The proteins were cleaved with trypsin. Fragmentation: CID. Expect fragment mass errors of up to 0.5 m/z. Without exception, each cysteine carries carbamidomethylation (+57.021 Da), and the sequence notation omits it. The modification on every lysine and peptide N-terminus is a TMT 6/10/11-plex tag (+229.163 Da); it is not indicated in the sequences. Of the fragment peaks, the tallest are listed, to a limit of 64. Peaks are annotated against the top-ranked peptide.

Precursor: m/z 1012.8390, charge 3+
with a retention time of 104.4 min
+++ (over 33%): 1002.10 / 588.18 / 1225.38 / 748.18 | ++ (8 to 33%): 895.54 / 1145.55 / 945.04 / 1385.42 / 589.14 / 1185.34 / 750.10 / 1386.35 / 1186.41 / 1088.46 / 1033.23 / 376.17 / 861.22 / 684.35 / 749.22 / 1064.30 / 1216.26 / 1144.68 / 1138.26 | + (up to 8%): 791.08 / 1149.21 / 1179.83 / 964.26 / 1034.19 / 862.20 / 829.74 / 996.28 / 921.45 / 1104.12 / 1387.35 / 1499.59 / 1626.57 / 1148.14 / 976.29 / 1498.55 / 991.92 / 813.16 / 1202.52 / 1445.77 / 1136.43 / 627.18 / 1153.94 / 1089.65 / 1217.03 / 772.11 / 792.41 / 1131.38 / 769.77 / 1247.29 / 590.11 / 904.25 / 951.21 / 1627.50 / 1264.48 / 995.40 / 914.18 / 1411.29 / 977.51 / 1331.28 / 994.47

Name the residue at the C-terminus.
Lysine (K).

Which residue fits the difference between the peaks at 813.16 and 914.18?
Here the gap is 101.02, a match for threonine (T) with its residue mass of 101.05.

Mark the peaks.
376.17 y1, 588.18 y3, 589.14 y3 isotope, 627.18 b4, 684.35 b11-H2O²⁺, 748.18 y4, 749.22 y4 isotope, 750.10 b12²⁺, 769.77 y11²⁺, 813.16 b5, 861.22 y5, 862.20 y5 isotope, 895.54 b14²⁺, 914.18 b6, 945.04 b15²⁺, 976.29 y6, 995.40 y16-H2O²⁺, 1002.10 b16²⁺, 1033.23 y7, 1034.19 y7 isotope, 1088.46 b18²⁺, 1131.38 y8-NH3, 1145.55 b19²⁺, 1185.34 b9, 1186.41 b9 isotope, 1225.38 b20²⁺, 1247.29 y9, 1264.48 b21-H2O²⁺, 1385.42 b11, 1386.35 b11 isotope, 1498.55 b12, 1499.59 b12 isotope, 1626.57 b13, 1627.50 b13 isotope

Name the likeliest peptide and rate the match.
DGPQWTDGVTVLQYVDGDLCPDK
Estimated probability: 99%

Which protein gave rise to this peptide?
Cation-independent mannose-6-phosphate receptor (Igf2r, Q07113), residues 1435 to 1457.

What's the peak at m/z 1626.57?
The peak at m/z 1626.57 is the ion b13, which here means the first 13 residues (DGPQWTDGVTVLQ), charge 1+.

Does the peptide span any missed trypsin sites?
Missed cleavages: none.

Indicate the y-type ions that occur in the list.
y1, y3, y4, y5, y6, y7, y9 and y11.